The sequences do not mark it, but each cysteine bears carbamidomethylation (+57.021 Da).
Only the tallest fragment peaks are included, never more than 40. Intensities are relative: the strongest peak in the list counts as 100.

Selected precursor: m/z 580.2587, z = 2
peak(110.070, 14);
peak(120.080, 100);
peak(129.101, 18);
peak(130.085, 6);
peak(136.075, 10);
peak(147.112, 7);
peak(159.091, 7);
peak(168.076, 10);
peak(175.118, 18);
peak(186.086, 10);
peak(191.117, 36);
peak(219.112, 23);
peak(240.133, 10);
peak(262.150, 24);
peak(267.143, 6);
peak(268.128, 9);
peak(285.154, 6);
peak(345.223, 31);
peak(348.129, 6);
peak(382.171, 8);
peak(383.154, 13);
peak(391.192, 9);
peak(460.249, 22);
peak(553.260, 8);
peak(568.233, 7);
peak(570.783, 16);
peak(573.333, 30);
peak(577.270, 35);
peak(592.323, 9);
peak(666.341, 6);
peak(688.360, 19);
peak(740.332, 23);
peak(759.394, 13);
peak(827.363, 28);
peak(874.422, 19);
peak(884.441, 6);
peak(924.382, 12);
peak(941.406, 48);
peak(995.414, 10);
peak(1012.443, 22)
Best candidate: FANSYWESR
Confidence in the match: 99%
Formula: C53H70N14O16
Monoisotopic mass: 1158.5094 Da
Bonds covered: 8 of 8
Marked peaks:
120.080: immonium F
136.075: immonium Y
159.091: immonium W
175.118: y1
186.086: int(AN)
191.117: a2
219.112: b2
262.150: y2
391.192: y3
577.270: y4
740.332: y5
827.363: y6
924.382: y7-NH3
941.406: y7
995.414: y8-NH3
1012.443: y8

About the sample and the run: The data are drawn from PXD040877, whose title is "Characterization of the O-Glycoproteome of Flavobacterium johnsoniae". The sample was obtained from Flavobacterium johnsoniae UW101. The sample: strain: UW101; material: soluble fraction; extract: SDS-PAGE gel bands, trypsin digest. The protease used was trypsin. Note that the instrument was Orbitrap Fusion Lumos.